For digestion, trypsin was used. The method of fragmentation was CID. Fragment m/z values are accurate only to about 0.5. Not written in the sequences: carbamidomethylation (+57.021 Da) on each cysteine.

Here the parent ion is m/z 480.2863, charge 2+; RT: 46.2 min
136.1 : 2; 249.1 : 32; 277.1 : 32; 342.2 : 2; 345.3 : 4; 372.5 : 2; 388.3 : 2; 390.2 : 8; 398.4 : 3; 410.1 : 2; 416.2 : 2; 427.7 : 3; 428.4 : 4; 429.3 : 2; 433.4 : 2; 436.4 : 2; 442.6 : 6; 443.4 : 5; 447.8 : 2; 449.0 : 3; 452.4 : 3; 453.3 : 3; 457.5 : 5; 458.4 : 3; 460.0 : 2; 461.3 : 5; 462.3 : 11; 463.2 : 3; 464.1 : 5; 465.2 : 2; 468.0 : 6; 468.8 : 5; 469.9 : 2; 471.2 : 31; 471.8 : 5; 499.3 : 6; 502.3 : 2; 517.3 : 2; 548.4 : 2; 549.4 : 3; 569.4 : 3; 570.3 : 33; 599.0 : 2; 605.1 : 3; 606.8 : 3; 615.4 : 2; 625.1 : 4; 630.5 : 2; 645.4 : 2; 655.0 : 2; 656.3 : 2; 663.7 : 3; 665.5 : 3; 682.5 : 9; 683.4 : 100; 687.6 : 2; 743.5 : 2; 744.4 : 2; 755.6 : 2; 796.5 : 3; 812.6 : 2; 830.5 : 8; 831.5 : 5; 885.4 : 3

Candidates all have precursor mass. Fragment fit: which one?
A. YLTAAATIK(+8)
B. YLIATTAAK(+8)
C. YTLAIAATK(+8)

B; YLIATTAAK(+8).

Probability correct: 0.99
Peaks accounted for: a2 = 249.1; b2 = 277.1; y7^2 = 342.2; b3 = 390.2; y4 = 398.4; b4 = 461.3; precursor-H2O^2 = 471.2; y5 = 499.3; y6 = 570.3; y7 = 683.4; y8 = 796.5